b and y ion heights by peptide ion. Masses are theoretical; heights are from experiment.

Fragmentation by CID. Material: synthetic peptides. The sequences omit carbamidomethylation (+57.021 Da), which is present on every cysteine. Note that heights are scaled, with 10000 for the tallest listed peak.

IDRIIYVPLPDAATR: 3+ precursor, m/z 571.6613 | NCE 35
315.664/3101 = y6++
418.241/200 = y4+
420.732/10000 = y8++
437.263/3701 = b7++
470.267/600 = y9++
485.790/2800 = b8++
533.268/1100 = y5+
542.332/6099 = b9++
551.798/200 = y10++
590.858/100 = b10++
611.388/200 = b5+
630.321/6299 = y6+
648.372/600 = b11++
743.405/400 = y7+
774.451/600 = b6+
840.457/4600 = y8+
873.519/5200 = b7+
1083.656/1100 = b9+